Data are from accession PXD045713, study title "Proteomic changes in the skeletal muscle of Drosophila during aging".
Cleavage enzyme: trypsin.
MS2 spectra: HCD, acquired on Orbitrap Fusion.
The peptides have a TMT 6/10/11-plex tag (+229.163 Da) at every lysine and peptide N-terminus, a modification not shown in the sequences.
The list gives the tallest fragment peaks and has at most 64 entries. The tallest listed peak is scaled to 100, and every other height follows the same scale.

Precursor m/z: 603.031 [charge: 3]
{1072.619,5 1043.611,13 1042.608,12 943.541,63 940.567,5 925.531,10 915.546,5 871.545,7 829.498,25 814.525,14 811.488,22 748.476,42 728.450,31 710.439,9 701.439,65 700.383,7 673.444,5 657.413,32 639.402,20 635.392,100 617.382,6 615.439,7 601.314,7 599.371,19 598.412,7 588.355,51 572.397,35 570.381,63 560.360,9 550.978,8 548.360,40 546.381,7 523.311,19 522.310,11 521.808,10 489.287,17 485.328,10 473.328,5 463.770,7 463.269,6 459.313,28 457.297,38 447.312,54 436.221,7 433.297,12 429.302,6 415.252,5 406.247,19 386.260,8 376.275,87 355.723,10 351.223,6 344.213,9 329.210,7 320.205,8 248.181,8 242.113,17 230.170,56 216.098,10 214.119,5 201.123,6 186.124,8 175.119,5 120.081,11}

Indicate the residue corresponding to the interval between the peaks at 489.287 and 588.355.
Gap 99.068: valine (V), residue mass 99.068.

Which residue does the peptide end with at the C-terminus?
Lysine, written K.

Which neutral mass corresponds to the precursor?
1806.071 Da [(m/z − 1.00728) × 3].

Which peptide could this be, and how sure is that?
GTTVLLGSNVLM[Oxidation]K
Conf.: 99%

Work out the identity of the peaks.
230.170  tag ion
376.275  y1
415.252  internal TTVL
459.313  y2-CH4SO
489.287  b3
523.311  y2
560.360  a4
572.397  y3-CH4SO
588.355  b4
673.444  a5
701.439  b5
814.525  b6
871.545  b7
940.567  b8-H2O
1072.619  b9

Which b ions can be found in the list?
b3, b4, b5, b6, b7 and b9.

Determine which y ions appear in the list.
y1 and y2.